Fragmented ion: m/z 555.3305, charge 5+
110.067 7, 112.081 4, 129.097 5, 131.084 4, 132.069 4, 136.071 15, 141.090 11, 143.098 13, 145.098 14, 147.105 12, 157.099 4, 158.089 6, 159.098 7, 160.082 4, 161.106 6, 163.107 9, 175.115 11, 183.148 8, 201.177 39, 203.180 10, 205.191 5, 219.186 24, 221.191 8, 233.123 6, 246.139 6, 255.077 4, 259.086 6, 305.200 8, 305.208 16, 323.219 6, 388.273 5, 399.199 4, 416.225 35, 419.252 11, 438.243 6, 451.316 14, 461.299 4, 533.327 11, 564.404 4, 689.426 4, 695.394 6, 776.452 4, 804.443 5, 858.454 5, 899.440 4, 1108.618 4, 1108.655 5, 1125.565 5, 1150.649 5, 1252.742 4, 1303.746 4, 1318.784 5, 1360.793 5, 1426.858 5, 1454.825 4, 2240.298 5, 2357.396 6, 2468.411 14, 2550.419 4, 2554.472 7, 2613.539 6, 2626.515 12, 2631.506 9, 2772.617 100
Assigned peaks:
y4-NH3	399.199
y4	416.225
b5^2+	438.243
b2	533.327
b3	689.426
b8^2+	776.452
b5-NH3	858.454
y7	1108.655
y9	1318.784
y14	2240.298
b12	2357.396
precursor	2772.617
Proposed peptide: (+304.21)-IDRGEFK(+304.21)PLPYK(+304.21)PGSR (prob. 90%)
Mods: an iTRAQ 8-plex tag on the N-terminus, an iTRAQ 8-plex tag on K7 and an iTRAQ 8-plex tag on K12; Chemical formula: C106[13C]21H206N33[15N]3O32; Mass error: -1.9 ppm; Backbone bonds with an ion: 7 of 15; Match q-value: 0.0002; Neutral mass: 2771.616 Da; Order not fixed by the main ion series: I1-D2, G4-E5, F6-K7, P10-K12, P13-R16

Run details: Derived from Arachis hypogaea. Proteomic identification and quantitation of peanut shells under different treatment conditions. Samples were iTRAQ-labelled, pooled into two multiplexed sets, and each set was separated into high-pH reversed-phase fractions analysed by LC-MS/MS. Experimental condition: run type: fraction series; material: shell; extract: high-pH reversed-phase peptide fraction; itraq channels: mixed treatment conditions. Digestion: trypsin. The peptides were measured on TripleTOF 5600.